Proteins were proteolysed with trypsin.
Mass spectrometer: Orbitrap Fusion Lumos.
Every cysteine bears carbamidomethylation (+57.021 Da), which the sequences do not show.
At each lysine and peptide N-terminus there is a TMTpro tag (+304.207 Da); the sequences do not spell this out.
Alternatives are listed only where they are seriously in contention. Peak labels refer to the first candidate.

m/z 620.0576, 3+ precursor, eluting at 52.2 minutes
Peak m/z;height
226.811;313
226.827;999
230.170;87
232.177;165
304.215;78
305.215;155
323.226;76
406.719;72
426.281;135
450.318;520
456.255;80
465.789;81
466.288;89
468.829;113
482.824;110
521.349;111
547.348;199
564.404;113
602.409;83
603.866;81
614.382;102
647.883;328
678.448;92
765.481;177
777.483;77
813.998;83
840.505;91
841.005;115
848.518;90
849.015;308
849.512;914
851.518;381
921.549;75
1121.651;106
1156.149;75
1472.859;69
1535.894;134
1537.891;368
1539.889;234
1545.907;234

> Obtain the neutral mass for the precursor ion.
Neutral mass: 1857.151 Da; formula: (m/z − 1.00728) × 3.

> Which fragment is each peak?
305.22 -> tag ion, 426.28 -> b2^2+, 482.82 -> b3^2+, 547.35 -> b4^2+, 564.40 -> y2, 614.38 -> prec-NH3^3+, 647.88 -> b6^2+, 678.45 -> y3, 765.48 -> y4, 1121.65 -> y7

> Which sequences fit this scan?
KNLESNLK - 99%